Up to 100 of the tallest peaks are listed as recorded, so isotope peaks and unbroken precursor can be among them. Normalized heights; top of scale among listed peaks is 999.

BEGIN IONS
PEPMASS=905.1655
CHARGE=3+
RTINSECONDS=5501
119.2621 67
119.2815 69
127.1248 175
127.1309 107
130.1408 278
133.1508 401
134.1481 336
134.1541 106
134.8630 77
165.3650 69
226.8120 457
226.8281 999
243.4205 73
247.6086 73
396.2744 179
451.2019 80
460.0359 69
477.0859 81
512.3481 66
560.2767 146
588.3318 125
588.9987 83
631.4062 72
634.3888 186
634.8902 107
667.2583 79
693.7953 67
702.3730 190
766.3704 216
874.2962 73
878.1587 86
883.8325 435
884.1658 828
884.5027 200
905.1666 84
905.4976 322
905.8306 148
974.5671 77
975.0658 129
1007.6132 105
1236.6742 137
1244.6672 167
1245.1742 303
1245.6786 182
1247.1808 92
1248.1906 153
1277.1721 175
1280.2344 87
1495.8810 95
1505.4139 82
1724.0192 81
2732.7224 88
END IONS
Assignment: [TMTpro]-M[Oxidation]AENPQQVLDFLTDLAK[TMTpro]R
Confidence: good
Elemental formula: C107[13C]14H199N27[15N]4O36S; Theoretical neutral mass: 2712.4766 Da; Error: -0.7 ppm; Cleavages seen: 5 of 17; Precursor neutral mass: 2712.475 Da; Residues the ladder does not order: M1-N4, P5-V8, L9-D10, F11-L12, T13-D14, L15-R18
Assigned peaks:
m/z 127.1248: reporter
m/z 127.1309: reporter
m/z 130.1408: reporter
m/z 133.1508: reporter
m/z 134.1481: reporter
m/z 134.1541: reporter
m/z 396.2744: y4++
m/z 588.3318: b3-CH4SO+
m/z 634.3888: y8++
m/z 634.8902: y8++ iso1
m/z 702.3730: b4-CH4SO+
m/z 766.3704: b4+
m/z 883.8325: parent-CH4SO+++
m/z 884.1658: parent-CH4SO+++ iso1
m/z 884.5027: parent-CH4SO+++ iso2
m/z 905.1666: parent+++
m/z 974.5671: y14++
m/z 975.0658: y14++ iso1
m/z 1007.6132: y6+
m/z 1495.8810: y10+

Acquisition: Digest: trypsin. Mass spectrometer: Orbitrap Fusion Lumos.